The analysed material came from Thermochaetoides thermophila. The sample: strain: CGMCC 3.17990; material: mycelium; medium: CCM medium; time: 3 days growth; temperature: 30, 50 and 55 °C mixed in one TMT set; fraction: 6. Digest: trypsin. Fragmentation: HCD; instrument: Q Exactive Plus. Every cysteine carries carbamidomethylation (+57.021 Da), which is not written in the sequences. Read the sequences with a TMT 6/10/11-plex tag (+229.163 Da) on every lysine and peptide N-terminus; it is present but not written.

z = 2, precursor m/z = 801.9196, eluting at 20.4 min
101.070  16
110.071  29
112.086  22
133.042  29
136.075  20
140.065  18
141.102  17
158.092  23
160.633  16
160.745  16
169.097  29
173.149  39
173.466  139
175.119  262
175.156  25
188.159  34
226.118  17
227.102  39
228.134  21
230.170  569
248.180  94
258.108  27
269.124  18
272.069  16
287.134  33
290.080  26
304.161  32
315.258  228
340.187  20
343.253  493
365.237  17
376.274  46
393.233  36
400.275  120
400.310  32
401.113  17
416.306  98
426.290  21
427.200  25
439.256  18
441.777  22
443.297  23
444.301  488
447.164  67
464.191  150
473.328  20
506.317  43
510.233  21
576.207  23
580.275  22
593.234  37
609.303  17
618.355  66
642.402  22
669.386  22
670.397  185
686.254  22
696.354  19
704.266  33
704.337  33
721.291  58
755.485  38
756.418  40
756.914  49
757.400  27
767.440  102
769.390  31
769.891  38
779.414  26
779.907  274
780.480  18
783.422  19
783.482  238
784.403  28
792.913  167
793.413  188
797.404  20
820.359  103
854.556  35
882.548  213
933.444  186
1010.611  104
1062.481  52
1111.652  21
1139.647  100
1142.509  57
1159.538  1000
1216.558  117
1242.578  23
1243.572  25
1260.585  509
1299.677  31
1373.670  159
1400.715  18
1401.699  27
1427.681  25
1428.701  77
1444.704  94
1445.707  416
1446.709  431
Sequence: LTPELVQECER
Est. probability: 0.99
Also possible: none
Monoisotopic mass: 1601.8286 Da
Matched intensity: 66%
Bond coverage: 10 of 10
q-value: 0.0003
Protein match: Zn(2)-C6 fungal-type domain-containing protein (CTHT_0031690, G0S4N9)
Protein positions: 104-114
Protein's organism: Chaetomium thermophilum
Order taken from the database: none
Assignments: 175.12 y(1), 304.16 y(2), 464.19 y(3), 593.23 y(4), 721.29 y(5), 820.36 y(6), 933.44 y(7), 1062.48 y(8), 1159.54 y(9), 580.28 y(9)^2, 1260.59 y(10), 343.25 b(1), 444.30 b(2), 670.40 b(4), 783.48 b(5), 882.55 b(6), 1010.61 b(7), 1139.65 b(8), 1299.68 b(9), 158.09 y(1)-NH3, 287.13 y(2)-NH3, 447.16 y(3)-NH3, 576.21 y(4)-NH3, 704.27 y(5)-NH3, 1142.51 y(9)-NH3, 1242.58 y(10)-H2O, 426.29 b(2)-H2O, 315.26 a(1), 416.31 a(2), 642.40 a(4), 755.49 a(5), 854.56 a(6), 1111.65 a(8), 792.91 p-H2O^2, 793.41 p-NH3^2, 227.10 int PE, 228.13 int VQ, 258.11 int QE, 272.07 int EC-H2O, 290.08 int EC, 340.19 int PEL, 439.26 int PELV, 696.35 int PELVQE, 101.07 imm(Q), 112.09 imm(R-NH3), 133.04 imm(C(cam)), 230.17 whole tag, 1243.57 y(10)-H2O 13C